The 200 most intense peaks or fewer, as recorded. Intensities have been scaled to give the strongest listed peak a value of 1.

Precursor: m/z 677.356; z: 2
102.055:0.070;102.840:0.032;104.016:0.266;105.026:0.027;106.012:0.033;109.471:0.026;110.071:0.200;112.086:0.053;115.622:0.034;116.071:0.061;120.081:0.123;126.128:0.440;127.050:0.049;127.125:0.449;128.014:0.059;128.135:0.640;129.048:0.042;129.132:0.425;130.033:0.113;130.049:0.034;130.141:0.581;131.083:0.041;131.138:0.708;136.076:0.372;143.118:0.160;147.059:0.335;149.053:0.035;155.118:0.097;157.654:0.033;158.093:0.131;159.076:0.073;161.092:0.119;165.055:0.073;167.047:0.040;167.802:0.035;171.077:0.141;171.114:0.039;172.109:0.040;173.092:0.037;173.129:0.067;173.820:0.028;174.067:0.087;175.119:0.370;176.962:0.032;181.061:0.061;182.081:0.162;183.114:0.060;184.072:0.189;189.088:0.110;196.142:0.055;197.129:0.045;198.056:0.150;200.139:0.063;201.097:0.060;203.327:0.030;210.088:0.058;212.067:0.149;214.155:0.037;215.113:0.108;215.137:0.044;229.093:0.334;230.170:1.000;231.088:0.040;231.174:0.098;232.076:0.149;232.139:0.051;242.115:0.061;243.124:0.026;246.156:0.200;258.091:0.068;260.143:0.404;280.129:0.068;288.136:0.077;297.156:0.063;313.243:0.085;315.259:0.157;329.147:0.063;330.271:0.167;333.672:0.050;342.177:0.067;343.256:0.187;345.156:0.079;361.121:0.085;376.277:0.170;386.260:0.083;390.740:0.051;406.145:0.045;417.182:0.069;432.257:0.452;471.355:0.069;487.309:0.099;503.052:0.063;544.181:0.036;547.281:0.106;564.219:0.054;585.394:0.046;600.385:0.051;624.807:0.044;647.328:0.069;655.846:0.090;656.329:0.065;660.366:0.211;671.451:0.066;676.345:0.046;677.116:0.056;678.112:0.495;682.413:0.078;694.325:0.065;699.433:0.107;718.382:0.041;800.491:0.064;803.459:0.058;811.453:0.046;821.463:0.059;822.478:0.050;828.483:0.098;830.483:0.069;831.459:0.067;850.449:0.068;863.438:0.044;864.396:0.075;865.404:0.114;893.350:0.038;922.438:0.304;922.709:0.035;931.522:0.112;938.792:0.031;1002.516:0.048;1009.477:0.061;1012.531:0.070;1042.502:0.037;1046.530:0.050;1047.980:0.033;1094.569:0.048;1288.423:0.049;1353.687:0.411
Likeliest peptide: NNLK[+229.1629]EC[+71.0371]GLY [75%]
Measured neutral mass: 1352.697 Da
Assignments: 102.055 -> immonium E, 126.128 -> reporter ion, 127.125 -> reporter ion, 128.135 -> reporter ion, 129.132 -> reporter ion, 130.141 -> reporter ion, 131.138 -> reporter ion, 136.076 -> immonium Y, 182.081 -> y(1), 201.097 -> a(2), 212.067 -> b(2)-NH3, 229.093 -> b(2), 230.170 -> intact tag, 231.174 -> intact tag isotope, 342.177 -> b(3), 682.413 -> b(4)-NH3, 699.433 -> b(4), 811.453 -> b(5)-NH3, 828.483 -> b(5), 1002.516 -> b(6), 1012.531 -> y(6)

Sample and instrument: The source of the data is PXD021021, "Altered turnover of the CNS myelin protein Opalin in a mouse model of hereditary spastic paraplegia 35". The sample material stems from Mus musculus. Experimental condition: material: brain myelin; mixed conditions: wild type and FA2H knockout at 6, 13 and 17 months. Proteolysis was carried out with trypsin. The mass spectrometer used for acquisition was LTQ Orbitrap Velos. Fragment m/z values are singly charged equivalents where a charge could be assigned, and as recorded otherwise.